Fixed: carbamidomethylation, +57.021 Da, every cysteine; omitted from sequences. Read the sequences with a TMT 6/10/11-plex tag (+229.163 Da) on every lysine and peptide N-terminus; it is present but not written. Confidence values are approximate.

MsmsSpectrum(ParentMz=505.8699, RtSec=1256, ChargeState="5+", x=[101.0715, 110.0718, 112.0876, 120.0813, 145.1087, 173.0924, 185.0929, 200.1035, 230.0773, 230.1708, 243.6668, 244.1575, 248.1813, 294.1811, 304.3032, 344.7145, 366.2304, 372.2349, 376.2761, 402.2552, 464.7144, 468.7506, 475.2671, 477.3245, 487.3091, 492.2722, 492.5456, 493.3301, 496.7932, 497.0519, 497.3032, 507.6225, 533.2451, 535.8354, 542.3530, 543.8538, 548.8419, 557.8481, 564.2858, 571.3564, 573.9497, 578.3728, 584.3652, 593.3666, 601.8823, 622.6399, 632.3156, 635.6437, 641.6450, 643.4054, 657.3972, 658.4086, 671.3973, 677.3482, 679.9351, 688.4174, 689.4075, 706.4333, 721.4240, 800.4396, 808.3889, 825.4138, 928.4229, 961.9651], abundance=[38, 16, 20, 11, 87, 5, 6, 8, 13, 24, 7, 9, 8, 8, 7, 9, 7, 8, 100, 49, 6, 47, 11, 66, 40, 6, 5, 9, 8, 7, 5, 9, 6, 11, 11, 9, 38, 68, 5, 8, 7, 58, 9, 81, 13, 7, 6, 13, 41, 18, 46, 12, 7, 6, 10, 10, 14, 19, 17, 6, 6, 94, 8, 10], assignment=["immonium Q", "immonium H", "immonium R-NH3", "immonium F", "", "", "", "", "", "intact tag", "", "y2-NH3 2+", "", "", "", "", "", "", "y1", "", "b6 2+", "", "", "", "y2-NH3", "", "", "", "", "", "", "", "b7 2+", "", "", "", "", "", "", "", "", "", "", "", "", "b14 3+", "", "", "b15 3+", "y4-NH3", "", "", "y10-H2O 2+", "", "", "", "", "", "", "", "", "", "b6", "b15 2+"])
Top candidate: EESTHDHTVERPAFGVQK (90%)
Elemental formula: C104[13C]8H175N29[15N]2O35
Calculated mass: 2524.3076 Da
Matched intensity: 27%
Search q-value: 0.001
Taxon: Rattus norvegicus
Measured neutral mass: 2524.313 Da

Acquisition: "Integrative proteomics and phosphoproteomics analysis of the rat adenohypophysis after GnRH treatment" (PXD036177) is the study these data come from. This sample is of Rattus norvegicus origin. Recorded for this sample: material: adenohypophysis; multiplexed conditions: negative control and GnRH (gonadorelin) treated. Digestion was done with trypsin. The spectra come from Q Exactive HF, and fragmentation was by HCD.